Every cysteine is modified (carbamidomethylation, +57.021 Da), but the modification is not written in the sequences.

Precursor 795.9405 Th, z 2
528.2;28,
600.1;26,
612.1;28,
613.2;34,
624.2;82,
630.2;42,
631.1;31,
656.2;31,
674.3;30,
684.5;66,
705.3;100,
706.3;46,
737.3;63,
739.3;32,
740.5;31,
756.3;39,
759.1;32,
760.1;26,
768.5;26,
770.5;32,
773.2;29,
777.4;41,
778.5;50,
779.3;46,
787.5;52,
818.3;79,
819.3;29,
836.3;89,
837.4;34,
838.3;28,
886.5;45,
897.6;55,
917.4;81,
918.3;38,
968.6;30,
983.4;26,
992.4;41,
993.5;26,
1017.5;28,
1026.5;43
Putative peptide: FLVQSVVLPDGTSTK
Probability: 90%
Alternative assignments: -
Calculated mass: 1589.8665 Da; Precursor mass error: -0.0 ppm; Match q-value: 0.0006; Measured neutral mass: 1589.866 Da
Marked peaks: b6 674.3; y7 705.3; y7 13C 706.3; b7 773.2; y8 818.3; y8 13C 819.3; b8 886.5; y9 917.4; y9 13C 918.3; b9 983.4

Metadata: Proteolytic enzyme: trypsin. Fragmentation used: CID. Fragments were measured at unit resolution, so match them within 0.5 m/z.